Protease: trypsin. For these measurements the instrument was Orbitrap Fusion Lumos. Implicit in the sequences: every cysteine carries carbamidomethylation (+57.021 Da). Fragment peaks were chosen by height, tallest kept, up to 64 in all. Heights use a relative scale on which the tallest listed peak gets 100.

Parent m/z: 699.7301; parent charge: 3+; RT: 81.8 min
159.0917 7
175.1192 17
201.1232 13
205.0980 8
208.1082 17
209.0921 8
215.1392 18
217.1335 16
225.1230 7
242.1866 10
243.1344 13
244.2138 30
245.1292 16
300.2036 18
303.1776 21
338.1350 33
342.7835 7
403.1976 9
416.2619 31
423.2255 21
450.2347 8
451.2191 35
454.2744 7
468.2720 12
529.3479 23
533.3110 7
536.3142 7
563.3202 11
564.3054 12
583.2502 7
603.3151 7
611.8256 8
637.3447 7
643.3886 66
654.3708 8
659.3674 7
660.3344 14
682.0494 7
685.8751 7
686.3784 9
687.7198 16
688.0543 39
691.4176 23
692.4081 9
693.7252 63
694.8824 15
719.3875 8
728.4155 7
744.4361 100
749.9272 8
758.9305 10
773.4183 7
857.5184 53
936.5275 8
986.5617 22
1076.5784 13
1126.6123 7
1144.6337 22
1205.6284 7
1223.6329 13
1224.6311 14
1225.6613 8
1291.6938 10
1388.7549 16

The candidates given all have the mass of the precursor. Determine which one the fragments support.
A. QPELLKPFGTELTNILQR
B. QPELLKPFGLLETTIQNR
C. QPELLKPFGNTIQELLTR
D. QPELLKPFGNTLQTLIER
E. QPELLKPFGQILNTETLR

A: QPELLKPFGTELTNILQR. Matched b and y ions: 14 for A, 7 for B, 8 for C, 8 for D and 7 for E.

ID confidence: 0.99
What each peak is: 175.1192 -> y1 | 205.0980 -> int. FG | 208.1082 -> b2-H2O | 209.0921 -> b2-NH3 | 215.1392 -> int. LT | 217.1335 -> int. PF-CO | 225.1230 -> int. EL-H2O | 242.1866 -> int. LK | 243.1344 -> int. EL | 245.1292 -> int. PF | 303.1776 -> y2 | 338.1350 -> b3-NH3 | 403.1976 -> int. PFGT | 416.2619 -> y3 | 450.2347 -> b4-H2O | 451.2191 -> b4-NH3 | 468.2720 -> b8-H2O^2+ | 529.3479 -> y4 | 563.3202 -> b5-H2O | 564.3054 -> b5-NH3 | 611.8256 -> b11-H2O^2+ | 637.3447 -> y11-H2O^2+ | 643.3886 -> y5 | 685.8751 -> y12-H2O^2+ | 686.3784 -> y12-H2O^2+ iso1 | 691.4176 -> b6-H2O | 693.7252 -> precursor-H2O^3+ | 694.8824 -> y12^2+ | 719.3875 -> b13-NH3^2+ | 744.4361 -> y6 | 749.9272 -> y13-H2O^2+ | 758.9305 -> y13^2+ | 857.5184 -> y7 | 936.5275 -> y16^2+ | 986.5617 -> y8 | 1126.6123 -> y10-H2O | 1144.6337 -> y10 | 1223.6329 -> b11-NH3 | 1224.6311 -> b11-NH3 iso1 | 1291.6938 -> y11 | 1388.7549 -> y12